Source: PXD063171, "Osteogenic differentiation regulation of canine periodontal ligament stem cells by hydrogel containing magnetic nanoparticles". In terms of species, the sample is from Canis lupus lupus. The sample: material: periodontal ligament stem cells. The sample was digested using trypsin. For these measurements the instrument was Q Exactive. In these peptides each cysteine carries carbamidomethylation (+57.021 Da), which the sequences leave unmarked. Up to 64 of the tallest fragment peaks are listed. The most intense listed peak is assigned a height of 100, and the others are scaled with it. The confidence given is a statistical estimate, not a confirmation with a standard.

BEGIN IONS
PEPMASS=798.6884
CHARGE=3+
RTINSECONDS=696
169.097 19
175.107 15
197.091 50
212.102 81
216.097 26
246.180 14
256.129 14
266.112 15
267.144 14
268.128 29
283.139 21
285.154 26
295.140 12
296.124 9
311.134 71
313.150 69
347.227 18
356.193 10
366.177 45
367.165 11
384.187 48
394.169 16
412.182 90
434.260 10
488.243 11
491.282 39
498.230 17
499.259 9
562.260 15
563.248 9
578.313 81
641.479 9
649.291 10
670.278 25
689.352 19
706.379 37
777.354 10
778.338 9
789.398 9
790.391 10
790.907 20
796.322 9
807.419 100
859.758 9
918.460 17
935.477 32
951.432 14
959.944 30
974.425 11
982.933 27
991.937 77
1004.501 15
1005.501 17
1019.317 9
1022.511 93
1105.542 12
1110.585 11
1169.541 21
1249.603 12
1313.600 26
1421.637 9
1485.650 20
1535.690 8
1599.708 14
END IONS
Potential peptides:
  (fo)-APNTPASGANGDGSM(ox)SQTQSGSTVK, uncertain, 50%
  APNT(fo)PASGANGDGSM(ox)SQTQSGSTVK, outside chance, 15%
These differ only in where the modification sits.
Measured neutral mass: 2393.043 Da
Fragment assignments, taking the likeliest candidate: 807.419 -> y8, 1022.511 -> y10, 412.182 -> b4, 212.102 -> PN internal, 578.313 -> y6, 991.937 -> y21^2+, 311.134 -> b3, 313.150 -> PNT internal, 197.091 -> b2, 384.187 -> a4, 491.282 -> y5, 706.379 -> y7, 935.477 -> y9, 959.944 -> y21-CH4SO^2+, 982.933 -> y21-H2O^2+, 1313.600 -> y13, 216.097 -> NT internal, 283.139 -> a3, 1169.541 -> y11, 1485.650 -> y15, 169.097 -> a2, 689.352 -> y7-NH3, 347.227 -> y3, 498.230 -> PASGAN internal, 918.460 -> y9-NH3, 1005.501 -> y10-H2O iso1, 394.169 -> b4-H2O, 1004.501 -> y10-H2O, 562.260 -> b6-H2O, 256.129 -> PAS internal, 246.180 -> y2, 295.140 -> PNT-H2O internal, 1105.542 -> y11-CH4SO, 1249.603 -> y13-CH4SO, 434.260 -> y4, 790.391 -> y8-NH3, 649.291 -> b7-H2O, 777.354 -> b9-H2O, 563.248 -> b6-NH3, 778.338 -> b9-NH3, 1535.690 -> y16-CH4SO